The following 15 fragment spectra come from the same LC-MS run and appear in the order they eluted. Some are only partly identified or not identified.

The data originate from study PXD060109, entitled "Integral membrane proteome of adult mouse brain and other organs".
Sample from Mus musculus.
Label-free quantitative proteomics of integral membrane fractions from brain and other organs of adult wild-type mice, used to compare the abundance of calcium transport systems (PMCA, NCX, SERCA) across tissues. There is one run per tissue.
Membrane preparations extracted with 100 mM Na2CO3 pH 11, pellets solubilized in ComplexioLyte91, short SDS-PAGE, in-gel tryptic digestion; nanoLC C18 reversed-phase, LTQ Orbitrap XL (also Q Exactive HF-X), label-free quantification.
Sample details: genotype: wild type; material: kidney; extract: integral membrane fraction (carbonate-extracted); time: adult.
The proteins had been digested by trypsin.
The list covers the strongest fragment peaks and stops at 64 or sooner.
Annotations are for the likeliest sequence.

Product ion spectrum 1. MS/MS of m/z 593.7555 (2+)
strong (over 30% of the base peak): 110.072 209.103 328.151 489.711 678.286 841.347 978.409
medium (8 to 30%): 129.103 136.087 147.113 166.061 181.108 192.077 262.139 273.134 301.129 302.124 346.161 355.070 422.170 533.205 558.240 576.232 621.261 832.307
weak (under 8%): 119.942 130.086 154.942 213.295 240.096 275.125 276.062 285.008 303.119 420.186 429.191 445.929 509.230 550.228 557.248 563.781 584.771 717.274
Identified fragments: {"147.11": "y1 +K", "262.14": "y2 +D", "422.17": "y3 +C[Carbamidomethyl]", "550.23": "y4 +Q", "621.26": "y5 +A", "678.29": "y6 +G", "841.35": "y7 +Y", "978.41": "y8 +H", "489.71": "y8^2", "558.24": "y9^2 +H", "209.10": "b2 +AH", "346.16": "b3 +H", "509.23": "b4 +Y", "129.10": "y1-18", "130.09": "y1-17", "533.21": "y4-17", "328.15": "b3-18", "181.11": "a2", "273.13": "int HY-28", "275.13": "int HH", "276.06": "int C[Carbamidomethyl]D", "301.13": "int HY", "420.19": "int YGAQ", "429.19": "int HYGA", "110.07": "imm H"}
Best match: AHHYGAQC[Carbamidomethyl]DK
Est. probability: 99%

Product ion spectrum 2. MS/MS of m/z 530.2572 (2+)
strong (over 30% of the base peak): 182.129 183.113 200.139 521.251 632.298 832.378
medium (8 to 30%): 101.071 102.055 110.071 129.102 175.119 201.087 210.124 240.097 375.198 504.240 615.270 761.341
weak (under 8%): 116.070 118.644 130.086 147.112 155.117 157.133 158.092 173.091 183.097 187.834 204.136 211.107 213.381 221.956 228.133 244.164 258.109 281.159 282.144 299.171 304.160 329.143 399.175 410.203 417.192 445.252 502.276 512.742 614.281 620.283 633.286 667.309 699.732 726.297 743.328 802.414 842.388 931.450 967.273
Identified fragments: {"175.12": "y1 +R", "304.16": "y2 +E", "375.20": "y3 +A", "504.24": "y4 +E", "632.30": "y5 +Q", "761.34": "y6 +Q[Deamidated]", "832.38": "y7 +A", "931.45": "y8 +V", "228.13": "b2 +QV", "299.17": "b3 +A", "158.09": "y1-17", "615.27": "y5-17", "743.33": "y6-18", "210.12": "b2-18", "211.11": "b2-17", "281.16": "b3-18", "282.14": "b3-17", "410.20": "b4-18", "667.31": "b6-18", "101.07": "a1", "200.14": "a2", "521.25": "precursor-18^2", "173.09": "int AQ[Deamidated]-28", "201.09": "int AQ[Deamidated]", "258.11": "int Q[Deamidated]Q", "329.14": "int AQ[Deamidated]Q", "102.06": "imm E"}
Best match: QVAQ[Deamidated]QEAER
Est. probability: 98%

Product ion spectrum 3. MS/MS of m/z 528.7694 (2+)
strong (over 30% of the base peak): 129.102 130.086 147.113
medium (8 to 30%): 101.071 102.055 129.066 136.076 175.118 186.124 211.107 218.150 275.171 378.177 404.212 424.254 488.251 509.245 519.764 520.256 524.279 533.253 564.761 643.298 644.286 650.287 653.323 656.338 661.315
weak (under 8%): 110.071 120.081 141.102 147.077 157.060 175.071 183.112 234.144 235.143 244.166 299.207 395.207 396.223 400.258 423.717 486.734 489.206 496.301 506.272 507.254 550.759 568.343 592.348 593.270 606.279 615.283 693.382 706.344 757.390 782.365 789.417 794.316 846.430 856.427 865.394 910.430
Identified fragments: {"147.11": "y1 +K", "218.15": "y2 +A", "275.17": "y3 +G", "404.21": "y4 +E", "533.25": "y5 +E", "661.32": "y6 +Q", "789.42": "y7 +K", "395.21": "y7^2", "846.43": "y8 +G", "423.72": "y8^2", "211.11": "b2 +IN[Ammonia-loss]", "396.22": "b4 +GK", "524.28": "b5 +Q", "653.32": "b6 +E", "782.37": "b7 +E", "910.43": "b9 +GA", "129.10": "y1-18", "130.09": "y1-17", "643.30": "y6-18", "644.29": "y6-17", "506.27": "b5-18", "507.25": "b5-17", "183.11": "a2", "519.76": "precursor-18^2", "520.26": "precursor-17^2", "129.07": "int GA", "186.12": "int GK", "101.07": "imm Q", "102.06": "imm E"}
Best match: IN[Ammonia-loss]GKQEEGAK
Est. probability: 75%

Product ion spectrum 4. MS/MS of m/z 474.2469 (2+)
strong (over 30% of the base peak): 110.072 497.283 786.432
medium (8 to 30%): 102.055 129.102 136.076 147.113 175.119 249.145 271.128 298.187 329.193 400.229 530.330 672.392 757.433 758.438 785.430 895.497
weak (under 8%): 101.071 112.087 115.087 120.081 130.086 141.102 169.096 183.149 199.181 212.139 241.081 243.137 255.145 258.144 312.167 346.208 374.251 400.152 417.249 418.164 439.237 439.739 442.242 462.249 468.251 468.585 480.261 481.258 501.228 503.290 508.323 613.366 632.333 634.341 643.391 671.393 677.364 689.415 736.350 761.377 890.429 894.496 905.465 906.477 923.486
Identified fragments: {"147.11": "y1 +K", "346.21": "y3 +AQ", "417.25": "y4 +A", "530.33": "y5 +I", "677.36": "y6 +M[Oxidation]", "271.13": "b2 +[Formyl]-EI", "418.16": "b3 +M[Oxidation]", "129.10": "y1-18", "130.09": "y1-17", "258.14": "y2-17", "613.37": "y6-64", "400.15": "b3-18", "243.14": "a2", "101.07": "imm Q", "102.06": "imm E"}
Best match: [Formyl]-EIM[Oxidation]IAAQK
Est. probability: 40%

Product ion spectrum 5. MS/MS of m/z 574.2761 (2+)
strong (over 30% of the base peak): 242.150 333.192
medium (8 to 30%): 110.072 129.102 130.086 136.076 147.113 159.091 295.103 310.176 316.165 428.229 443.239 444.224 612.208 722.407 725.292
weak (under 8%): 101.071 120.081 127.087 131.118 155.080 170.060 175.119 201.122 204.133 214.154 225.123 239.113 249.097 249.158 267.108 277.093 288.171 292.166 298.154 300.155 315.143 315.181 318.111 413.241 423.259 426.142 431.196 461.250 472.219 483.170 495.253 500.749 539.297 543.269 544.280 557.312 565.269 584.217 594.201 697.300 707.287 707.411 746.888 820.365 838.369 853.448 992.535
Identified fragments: {"147.11": "y1 +K", "310.18": "y2 +Y", "423.26": "y3 +L", "722.41": "y6 +GEI", "853.45": "y7 +M", "295.10": "b2 +[Formyl]-EH", "426.14": "b3 +M", "483.17": "b4 +G", "612.21": "b5 +E", "725.29": "b6 +I", "838.37": "b7 +L", "129.10": "y1-18", "130.09": "y1-17", "292.17": "y2-18", "277.09": "b2-18", "594.20": "b5-18", "707.29": "b6-18", "820.37": "b7-18", "267.11": "a2", "584.22": "a5", "697.30": "a6", "565.27": "precursor-18^2", "300.16": "int GEI", "318.11": "int MGE", "413.24": "int GEIL", "431.20": "int MGEI", "110.07": "imm H", "136.08": "imm Y"}
Best match: [Formyl]-EHMGEILYK
Est. probability: 85%

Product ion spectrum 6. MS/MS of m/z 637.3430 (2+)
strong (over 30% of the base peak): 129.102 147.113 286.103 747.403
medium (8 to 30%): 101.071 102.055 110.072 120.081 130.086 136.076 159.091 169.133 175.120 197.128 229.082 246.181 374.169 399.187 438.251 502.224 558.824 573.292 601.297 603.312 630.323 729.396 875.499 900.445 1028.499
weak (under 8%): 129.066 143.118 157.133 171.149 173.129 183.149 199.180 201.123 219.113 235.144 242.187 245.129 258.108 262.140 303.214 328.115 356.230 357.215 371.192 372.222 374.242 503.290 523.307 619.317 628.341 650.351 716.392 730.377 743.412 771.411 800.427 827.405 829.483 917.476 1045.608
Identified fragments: {"147.11": "y1 +K", "246.18": "y2 +V", "374.24": "y3 +Q", "650.35": "y5 +FE", "747.40": "y6 +P", "875.50": "y7 +K", "438.25": "y7^2", "1045.61": "y9 +GL", "523.31": "y9^2", "558.82": "y10^2 +A", "229.08": "b2 +[Formyl]-EA", "286.10": "b3 +G", "399.19": "b4 +L", "771.41": "b7 +KPF", "900.45": "b8 +E", "1028.50": "b9 +Q", "129.10": "y1-18", "130.09": "y1-17", "356.23": "y3-18", "357.22": "y3-17", "729.40": "y6-18", "730.38": "y6-17", "258.11": "a3", "371.19": "a4", "743.41": "a7", "628.34": "precursor-18^2", "129.07": "int AG", "242.19": "int LK", "245.13": "int PF", "374.17": "int PFE", "601.30": "int PFEQV", "101.07": "imm Q", "102.06": "imm E", "120.08": "imm F"}
Best match: [Formyl]-EAGLKPFEQVK
Est. probability: 90%

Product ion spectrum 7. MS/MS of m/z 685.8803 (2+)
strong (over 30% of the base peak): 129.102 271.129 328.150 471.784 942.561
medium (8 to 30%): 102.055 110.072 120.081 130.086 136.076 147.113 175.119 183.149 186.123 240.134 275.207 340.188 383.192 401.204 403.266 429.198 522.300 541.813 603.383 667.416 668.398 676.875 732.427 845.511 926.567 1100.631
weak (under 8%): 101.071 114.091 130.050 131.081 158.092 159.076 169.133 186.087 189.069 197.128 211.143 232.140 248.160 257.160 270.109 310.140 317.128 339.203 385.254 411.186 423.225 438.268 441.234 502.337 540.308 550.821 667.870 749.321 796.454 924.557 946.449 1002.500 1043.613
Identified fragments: {"147.11": "y1 +K", "275.21": "y2 +K", "403.27": "y3 +Q", "502.34": "y4 +V", "603.38": "y5 +T", "732.43": "y6 +E", "845.51": "y7 +L", "942.56": "y8 +P", "471.78": "y8^2", "1043.61": "y9 +T", "1100.63": "y10 +G", "550.82": "y10^2", "271.13": "b2 +[Formyl]-IE", "328.15": "b3 +G", "429.20": "b4 +T", "129.10": "y1-18", "130.09": "y1-17", "385.25": "y3-18", "924.56": "y8-18", "541.81": "y10-18^2", "310.14": "b3-18", "411.19": "b4-18", "114.09": "a1", "401.20": "a4", "676.88": "precursor-18^2", "131.08": "int GT-28", "159.08": "int GT", "183.15": "int PL-28", "211.14": "int PL", "257.16": "int QK", "340.19": "int PLE", "441.23": "int TPLE", "101.07": "imm Q", "102.06": "imm E"}
Best match: [Formyl]-IEGTPLETVQKK
Est. probability: 90%

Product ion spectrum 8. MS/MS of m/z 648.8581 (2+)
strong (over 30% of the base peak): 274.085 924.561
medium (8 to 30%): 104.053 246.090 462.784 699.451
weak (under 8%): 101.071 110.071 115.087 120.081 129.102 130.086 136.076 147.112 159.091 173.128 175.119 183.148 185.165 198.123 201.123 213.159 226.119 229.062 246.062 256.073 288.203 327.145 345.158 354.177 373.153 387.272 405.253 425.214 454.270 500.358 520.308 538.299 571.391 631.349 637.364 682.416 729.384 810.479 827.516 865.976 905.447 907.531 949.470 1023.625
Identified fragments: {"175.12": "y1 +R", "288.20": "y2 +I", "387.27": "y3 +V", "500.36": "y4 +L", "571.39": "y5 +A", "699.45": "y6 +Q", "827.52": "y7 +Q", "924.56": "y8 +P", "462.78": "y8^2", "1023.63": "y9 +V", "274.09": "b2 +[Formyl]-NM", "373.15": "b3 +V", "810.48": "y7-17", "907.53": "y8-17", "454.27": "y8-17^2", "256.07": "b2-18", "246.09": "a2", "345.16": "a3", "185.17": "int LV-28", "198.12": "int PQ-28", "213.16": "int LV", "226.12": "int PQ", "354.18": "int PQQ", "425.21": "int PQQA", "538.30": "int PQQAL", "637.36": "int PQQALV", "101.07": "imm Q", "104.05": "imm M"}
Best match: [Formyl]-NMVPQQALVIR
Est. probability: 85%

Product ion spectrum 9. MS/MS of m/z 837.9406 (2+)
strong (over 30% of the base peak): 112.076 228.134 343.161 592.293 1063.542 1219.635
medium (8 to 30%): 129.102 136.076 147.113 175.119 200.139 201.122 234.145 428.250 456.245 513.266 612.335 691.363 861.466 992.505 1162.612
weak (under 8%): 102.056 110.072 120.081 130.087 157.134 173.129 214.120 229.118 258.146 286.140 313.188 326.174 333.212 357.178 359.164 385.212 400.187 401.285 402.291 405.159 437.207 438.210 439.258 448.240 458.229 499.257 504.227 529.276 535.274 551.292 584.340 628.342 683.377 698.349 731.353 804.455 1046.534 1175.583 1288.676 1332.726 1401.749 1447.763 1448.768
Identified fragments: {"147.11": "y1 +K", "234.15": "y2 +S", "333.21": "y3 +V", "448.24": "y4 +D", "535.27": "y5 +S", "592.29": "y6 +G", "691.36": "y7 +V", "861.47": "y9 +GI", "992.51": "y10 +M", "1063.54": "y11 +A", "1162.61": "y12 +V", "1219.64": "y13 +G", "1332.73": "y14 +I", "228.13": "b2 +K[Formyl]A", "343.16": "b3 +D", "456.25": "b4 +I", "513.27": "b5 +G", "612.34": "b6 +V", "683.38": "b7 +A", "130.09": "y1-17", "129.10": "a1", "200.14": "a2", "428.25": "a4", "584.34": "a6", "201.12": "int DI-28", "229.12": "int DI", "286.14": "int DIG", "357.18": "int ADIG"}
Best match: K[Formyl]ADIGVAMGIVGSDVSK
Est. probability: 90%

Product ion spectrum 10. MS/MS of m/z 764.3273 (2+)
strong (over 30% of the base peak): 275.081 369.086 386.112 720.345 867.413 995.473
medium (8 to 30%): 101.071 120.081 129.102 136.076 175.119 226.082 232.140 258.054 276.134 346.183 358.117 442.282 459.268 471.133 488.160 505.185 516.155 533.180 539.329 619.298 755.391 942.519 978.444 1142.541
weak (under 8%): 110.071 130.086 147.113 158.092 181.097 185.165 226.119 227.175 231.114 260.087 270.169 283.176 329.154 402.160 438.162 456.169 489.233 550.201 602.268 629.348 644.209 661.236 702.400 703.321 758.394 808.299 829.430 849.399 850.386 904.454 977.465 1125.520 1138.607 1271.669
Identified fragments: {"175.12": "y1 +R", "232.14": "y2 +G", "346.18": "y3 +N", "459.27": "y4 +L", "619.30": "y5 +C[Carbamidomethyl]", "720.35": "y6 +T", "867.41": "y7 +F", "995.47": "y8 +Q", "1142.54": "y9 +F", "275.08": "b2 +C[Carbamidomethyl]N", "386.11": "b3 +Q[Ammonia-loss]", "533.18": "b4 +F", "661.24": "b5 +Q", "158.09": "y1-17", "329.15": "y3-17", "602.27": "y5-17", "703.32": "y6-17", "849.40": "y7-18", "850.39": "y7-17", "977.47": "y8-18", "978.44": "y8-17", "489.23": "y8-18^2", "1125.52": "y9-17", "258.05": "b2-17", "369.09": "b3-17", "516.16": "b4-17", "644.21": "b5-17", "358.12": "a3", "505.19": "a4", "226.08": "int NQ[Ammonia-loss]", "276.13": "int FQ", "101.07": "imm Q", "120.08": "imm F"}
Best match: C[Carbamidomethyl]NQ[Ammonia-loss]FQFTC[Carbamidomethyl]LNGR
Est. probability: 70%

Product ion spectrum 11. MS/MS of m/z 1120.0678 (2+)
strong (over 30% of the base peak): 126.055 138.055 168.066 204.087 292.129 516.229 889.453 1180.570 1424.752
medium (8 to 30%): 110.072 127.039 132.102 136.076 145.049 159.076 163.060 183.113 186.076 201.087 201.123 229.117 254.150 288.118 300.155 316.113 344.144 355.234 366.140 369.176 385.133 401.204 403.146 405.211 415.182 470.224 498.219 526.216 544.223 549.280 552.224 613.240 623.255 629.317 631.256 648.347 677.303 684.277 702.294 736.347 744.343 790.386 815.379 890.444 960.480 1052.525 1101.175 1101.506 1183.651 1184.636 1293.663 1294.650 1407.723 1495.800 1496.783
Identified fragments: {"132.10": "y1 +L", "1183.65": "y10", "1424.75": "y13 +PGS", "1495.80": "y14 +A", "201.12": "b2 +LS", "401.20": "b4 +AE", "516.23": "b5 +D", "629.32": "b6 +L", "744.34": "b7 +D", "815.38": "b8 +A", "355.23": "y3-18", "1407.72": "y13-17", "183.11": "b2-18", "254.15": "b3-18", "498.22": "b5-18", "288.12": "int SAE", "300.16": "int LDA", "316.11": "int AED", "344.14": "int DLD", "403.15": "int SAED", "405.21": "int YQL", "415.18": "int DLDA", "549.28": "int PNSHI", "648.35": "int PNSHIV", "110.07": "imm H", "136.08": "imm Y"}
Best match: LSAEDLDAPGSPNSHIVYQLL
Est. probability: 90%

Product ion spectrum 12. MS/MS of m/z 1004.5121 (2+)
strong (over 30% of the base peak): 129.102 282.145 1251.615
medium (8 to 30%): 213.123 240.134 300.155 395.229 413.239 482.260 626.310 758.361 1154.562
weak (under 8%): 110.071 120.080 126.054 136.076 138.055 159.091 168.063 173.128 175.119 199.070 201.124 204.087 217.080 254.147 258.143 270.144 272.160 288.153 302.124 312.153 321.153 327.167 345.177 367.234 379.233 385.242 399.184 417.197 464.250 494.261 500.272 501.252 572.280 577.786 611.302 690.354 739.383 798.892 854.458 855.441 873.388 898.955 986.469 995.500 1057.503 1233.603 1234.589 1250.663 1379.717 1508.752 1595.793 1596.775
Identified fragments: {"175.12": "y1 +R", "572.28": "y4 +AYY", "758.36": "y5 +W", "873.39": "y6 +D", "986.47": "y7 +I", "1057.50": "y8 +A", "1154.56": "y9 +P", "577.79": "y9^2", "1251.62": "y10 +P", "626.31": "y10^2", "1379.72": "y11 +K", "690.35": "y11^2", "1508.75": "y12 +E", "1595.79": "y13 +S", "213.12": "b2 +[Formyl]-LA", "300.16": "b3 +S", "413.24": "b4 +L", "500.27": "b5 +S", "854.46": "b8 +EKP", "1250.66": "b12", "321.15": "y2-17", "1233.60": "y10-18", "1234.59": "y10-17", "282.15": "b3-18", "395.23": "b4-18", "482.26": "b5-18", "611.30": "b6-18", "272.16": "a3", "385.24": "a4", "995.50": "precursor-18^2", "173.13": "int SL-28", "199.07": "int SE-18", "201.12": "int SL", "217.08": "int SE", "240.13": "int EK-18", "258.14": "int EK", "270.14": "int SLS-18", "288.15": "int SLS", "327.17": "int SEK-18", "345.18": "int SEK", "379.23": "int PPAI", "417.20": "int SLSE", "494.26": "int PPAID", "136.08": "imm Y", "159.09": "imm W"}
Best match: [Formyl]-LASLSEKPPAIDWAYYR
Est. probability: 90%

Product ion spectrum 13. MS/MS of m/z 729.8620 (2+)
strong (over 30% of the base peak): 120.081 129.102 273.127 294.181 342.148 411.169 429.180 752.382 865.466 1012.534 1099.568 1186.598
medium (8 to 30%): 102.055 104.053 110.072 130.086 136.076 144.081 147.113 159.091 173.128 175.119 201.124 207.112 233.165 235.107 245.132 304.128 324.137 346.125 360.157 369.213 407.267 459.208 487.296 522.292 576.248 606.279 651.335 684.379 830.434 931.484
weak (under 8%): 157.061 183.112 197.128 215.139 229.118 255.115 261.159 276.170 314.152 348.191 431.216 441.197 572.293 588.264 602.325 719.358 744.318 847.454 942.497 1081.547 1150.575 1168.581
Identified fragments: {"147.11": "y1 +K", "294.18": "y2 +F", "407.27": "y3 +L", "522.29": "y4 +D", "651.34": "y5 +E", "752.38": "y6 +T", "865.47": "y7 +L", "1012.53": "y8 +F", "1099.57": "y9 +S", "1186.60": "y10 +S", "273.13": "b2 +[Formyl]-ML", "360.16": "b3 +S", "129.10": "y1-18", "130.09": "y1-17", "276.17": "y2-18", "847.45": "y7-18", "1081.55": "y9-18", "1168.58": "y10-18", "255.12": "b2-18", "342.15": "b3-18", "429.18": "b4-18", "576.25": "b5-18", "245.13": "a2", "173.13": "int LS-28", "183.11": "int LS-18", "197.13": "int LT-18", "201.12": "int LS", "207.11": "int SF-28", "215.14": "int LT", "229.12": "int DL", "233.17": "int FL-28", "235.11": "int SF", "261.16": "int FL", "346.13": "int TED", "348.19": "int SFL", "459.21": "int LTED", "102.06": "imm E", "104.05": "imm M", "120.08": "imm F"}
Best match: [Formyl]-MLSSFLTEDLFK
Est. probability: 85%

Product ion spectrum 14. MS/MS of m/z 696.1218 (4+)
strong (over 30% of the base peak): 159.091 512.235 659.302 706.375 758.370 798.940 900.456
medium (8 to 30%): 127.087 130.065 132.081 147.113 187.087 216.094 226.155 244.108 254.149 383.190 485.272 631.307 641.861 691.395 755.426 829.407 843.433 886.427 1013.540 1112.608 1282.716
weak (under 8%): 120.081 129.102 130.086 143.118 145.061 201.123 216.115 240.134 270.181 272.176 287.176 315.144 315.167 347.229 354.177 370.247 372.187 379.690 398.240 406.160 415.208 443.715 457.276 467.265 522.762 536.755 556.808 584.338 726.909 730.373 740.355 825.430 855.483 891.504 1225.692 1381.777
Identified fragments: {"147.11": "y1 +K", "347.23": "y3 +TV", "706.38": "y6 +PFD", "843.43": "y7 +H", "900.46": "y8 +G", "1013.54": "y9 +L", "1112.61": "y10 +V", "556.81": "y10^2", "1225.69": "y11 +L", "1282.72": "y12 +G", "641.86": "y12^2", "1381.78": "y13 +V", "691.40": "y13^2", "726.91": "y14^2 +A", "755.43": "y15^2 +G", "798.94": "y16^2 +S", "855.48": "y17^2 +I", "254.15": "b2 +[Carbamidomethyl]-PV", "383.19": "b3 +E", "512.24": "b4 +E", "659.30": "b5 +F", "758.37": "b6 +V", "829.41": "b7 +A", "886.43": "b8 +G", "129.10": "y1-18", "130.09": "y1-17", "825.43": "y7-18", "740.36": "b6-18", "127.09": "a1", "226.16": "a2", "631.31": "a5", "730.37": "a6", "145.06": "int SG", "201.12": "int IS", "216.12": "int GW-28", "244.11": "int GW", "270.18": "int VGL", "315.14": "int AGW", "315.17": "int SGAV", "406.16": "int EEF", "120.08": "imm F", "159.09": "imm W"}
Best match: [Carbamidomethyl]-PVEEFVAGWISGAVGLVLGHPFDTVK
Est. probability: 75%

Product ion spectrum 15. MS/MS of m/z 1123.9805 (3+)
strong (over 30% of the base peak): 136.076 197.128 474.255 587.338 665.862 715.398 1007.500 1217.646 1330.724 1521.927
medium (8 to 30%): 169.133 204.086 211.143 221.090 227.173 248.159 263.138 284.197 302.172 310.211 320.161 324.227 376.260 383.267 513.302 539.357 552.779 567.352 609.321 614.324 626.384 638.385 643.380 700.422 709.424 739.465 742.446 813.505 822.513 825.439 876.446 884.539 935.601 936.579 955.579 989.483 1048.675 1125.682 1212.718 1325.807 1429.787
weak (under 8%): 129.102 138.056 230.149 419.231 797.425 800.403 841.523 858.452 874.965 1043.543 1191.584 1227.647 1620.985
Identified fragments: {"248.16": "y2 +TK", "474.26": "y4 +PE", "587.34": "y5 +L", "700.42": "y6 +L", "813.51": "y7 +L", "884.54": "y8 +A", "955.58": "y9 +A", "1125.68": "y11 +GL", "1212.72": "y12 +S", "1325.81": "y13 +L", "1521.93": "y15 +PV", "1620.99": "y16 +V", "227.17": "b2 +LL", "284.20": "b3 +G", "383.27": "b4 +V", "1007.50": "b9", "1217.65": "b11 +PL", "1330.72": "b12 +L", "1429.79": "b13 +V", "129.10": "y1-18", "230.15": "y2-18", "858.45": "b8-18", "989.48": "b9-18", "169.13": "int VP-28", "197.13": "int VP", "211.14": "int PL", "221.09": "int YG", "263.14": "int VY", "310.21": "int PVL", "320.16": "int GVY", "324.23": "int PLL", "567.35": "int PVLSGL", "643.38": "int PLLVYG", "136.08": "imm Y"}
Best match: LLGVYGSWMPLLVYGVVPVLSGLAALLLPETK selected as M+1
Est. probability: 99%